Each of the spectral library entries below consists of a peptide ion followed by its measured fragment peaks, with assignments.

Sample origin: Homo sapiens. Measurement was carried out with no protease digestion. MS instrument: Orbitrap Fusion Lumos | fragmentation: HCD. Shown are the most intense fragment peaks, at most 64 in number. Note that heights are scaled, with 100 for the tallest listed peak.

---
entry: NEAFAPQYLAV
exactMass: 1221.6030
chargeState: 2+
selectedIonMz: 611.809
peaks:
  - [118.086, 22, "y1"]
  - [120.081, 41, "immonium F"]
  - [129.102, 16]
  - [136.076, 100, "immonium Y"]
  - [143.118, 11]
  - [157.134, 6, "internal LA-CO"]
  - [165.055, 12]
  - [166.086, 6]
  - [169.061, 9]
  - [173.128, 7]
  - [178.220, 5]
  - [182.081, 31]
  - [185.129, 13, "internal LA"]
  - [186.087, 14]
  - [187.108, 8]
  - [189.123, 43, "y2"]
  - [199.071, 8]
  - [201.123, 8]
  - [216.098, 19, "a2"]
  - [226.082, 9, "b2-H2O"]
  - [226.118, 32, "internal PQ"]
  - [243.146, 7]
  - [244.093, 43, "b2"]
  - [249.160, 8, "internal YL-CO"]
  - [277.154, 10, "internal YL"]
  - [296.161, 6]
  - [297.155, 16, "internal APQ"]
  - [299.063, 6]
  - [315.130, 44, "b3"]
  - [324.161, 8]
  - [341.145, 6]
  - [355.070, 11]
  - [357.066, 19]
  - [361.188, 7]
  - [379.677, 12]
  - [386.166, 5]
  - [389.182, 35, "internal PQY"]
  - [412.182, 17]
  - [422.203, 16]
  - [440.214, 7]
  - [460.219, 11, "internal APQY"]
  - [461.713, 7]
  - [462.198, 14, "b4"]
  - [464.215, 5]
  - [482.231, 8]
  - [488.216, 6]
  - [502.266, 22, "internal PQYL"]
  - [525.268, 8]
  - [533.236, 36, "b5"]
  - [573.304, 19, "internal PQYLA"]
  - [594.919, 6]
  - [607.289, 7]
  - [626.331, 9]
  - [644.344, 6]
  - [672.335, 8]
  - [678.325, 5]
  - [690.385, 9, "y6"]
  - [710.346, 7]
  - [758.348, 51, "b7"]
  - [794.423, 6]
  - [904.384, 19, "b8-NH3"]
  - [921.410, 40, "b8"]
  - [976.527, 12]
  - [994.534, 6]
Match confidence: almost certain

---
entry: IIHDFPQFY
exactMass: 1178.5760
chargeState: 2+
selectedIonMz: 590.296
peaks:
  - [110.071, 10, "immonium H"]
  - [120.081, 100, "immonium F"]
  - [123.117, 7]
  - [126.091, 8]
  - [129.102, 37]
  - [132.102, 15]
  - [133.086, 7]
  - [136.076, 66, "immonium Y"]
  - [143.118, 7]
  - [150.559, 8]
  - [150.570, 14]
  - [150.582, 12]
  - [150.592, 6]
  - [165.055, 13]
  - [166.086, 11]
  - [171.076, 8]
  - [173.128, 13]
  - [178.216, 7]
  - [182.081, 35, "y1"]
  - [185.165, 7]
  - [201.124, 8]
  - [203.091, 12]
  - [213.160, 6]
  - [216.123, 8]
  - [217.082, 6]
  - [223.107, 6]
  - [226.119, 15, "internal PQ"]
  - [233.165, 13]
  - [253.093, 10, "internal HD"]
  - [261.160, 12]
  - [295.165, 8]
  - [329.149, 33, "y2"]
  - [352.691, 6]
  - [362.195, 11, "b6++"]
  - [364.234, 8, "b3"]
  - [370.708, 12]
  - [372.644, 7]
  - [382.757, 7]
  - [400.162, 9, "internal HDF"]
  - [405.223, 6]
  - [426.226, 8, "b7++"]
  - [438.242, 10]
  - [461.159, 6]
  - [479.261, 35, "b4"]
  - [541.243, 8]
  - [598.334, 14, "a5"]
  - [625.275, 8]
  - [626.328, 55, "b5"]
  - [723.382, 10, "b6"]
  - [740.408, 13]
  - [774.329, 9]
  - [799.456, 8]
  - [823.445, 6, "a7"]
  - [851.440, 45, "b7"]
  - [856.439, 9]
  - [875.475, 6]
  - [884.440, 21]
  - [903.470, 19]
  - [932.517, 7]
  - [961.513, 7]
  - [962.515, 18]
  - [998.508, 8, "b8"]
  - [1019.499, 10]
  - [1047.498, 11]
Match confidence: almost certain

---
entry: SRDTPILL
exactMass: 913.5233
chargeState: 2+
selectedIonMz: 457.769
peaks:
  - [129.102, 1]
  - [132.102, 17, "y1"]
  - [133.065, 1]
  - [136.076, 1]
  - [183.149, 3, "internal PI-CO"]
  - [199.181, 1]
  - [211.144, 1, "internal PI"]
  - [245.186, 19, "y2"]
  - [257.124, 5]
  - [265.140, 8]
  - [270.132, 4, "b5-H2O++"]
  - [279.137, 15, "b5++"]
  - [321.682, 5]
  - [335.679, 4, "b6++"]
  - [341.698, 1]
  - [359.167, 2, "b3"]
  - [378.224, 2]
  - [392.222, 1, "b7++"]
  - [416.189, 1]
  - [432.220, 1, "a4"]
  - [442.204, 2, "b4-H2O"]
  - [460.215, 18, "b4"]
  - [513.242, 3]
  - [556.284, 1]
  - [557.267, 1, "b5"]
  - [573.299, 2]
  - [598.331, 1]
  - [626.324, 1]
  - [642.357, 48, "a6"]
  - [669.369, 3]
  - [670.352, 100, "b6"]
  - [755.441, 20, "a7"]
  - [783.436, 35, "b7"]
Match confidence: highly likely

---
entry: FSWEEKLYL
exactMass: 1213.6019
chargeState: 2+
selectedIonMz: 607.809
peaks:
  - [110.071, 9]
  - [120.076, 6]
  - [120.081, 100, "immonium F"]
  - [126.091, 6]
  - [129.102, 32]
  - [132.102, 12, "y1"]
  - [133.086, 10]
  - [136.076, 49, "immonium Y"]
  - [159.092, 42, "immonium W"]
  - [162.091, 7]
  - [166.086, 5]
  - [169.133, 5]
  - [170.060, 7]
  - [173.128, 7]
  - [178.215, 7]
  - [182.081, 6]
  - [184.073, 8]
  - [187.144, 7]
  - [201.123, 8]
  - [202.108, 5]
  - [207.113, 34, "a2"]
  - [213.159, 5]
  - [215.139, 8]
  - [221.084, 5]
  - [227.114, 7]
  - [233.165, 25]
  - [235.108, 13, "b2"]
  - [240.134, 8]
  - [242.150, 9]
  - [243.134, 7]
  - [246.124, 9, "internal SW-CO"]
  - [249.159, 6]
  - [261.160, 11]
  - [274.118, 7, "internal SW"]
  - [277.153, 6, "y2-H2O"]
  - [295.166, 16, "y2"]
  - [359.161, 8]
  - [371.229, 5, "internal EKL"]
  - [387.187, 7, "internal EEK"]
  - [445.172, 7, "internal WEE"]
  - [482.247, 11, "y7-NH3++"]
  - [500.271, 12, "internal EEKL"]
  - [536.345, 10, "y4"]
  - [589.307, 7]
  - [647.373, 6, "y5-H2O"]
  - [663.338, 8]
  - [665.388, 18, "y5"]
  - [686.349, 10]
  - [710.382, 9]
  - [773.382, 16]
  - [776.419, 8, "y6-H2O"]
  - [794.434, 22, "y6"]
  - [839.419, 8]
  - [849.414, 13]
  - [867.476, 9]
  - [902.440, 7, "b7-H2O"]
  - [920.451, 21, "b7"]
  - [936.445, 7]
  - [952.514, 7]
  - [953.516, 20]
  - [980.505, 17, "y7"]
  - [997.549, 6]
  - [1067.545, 16, "y8"]
  - [1083.515, 8, "b8"]
Match confidence: almost certain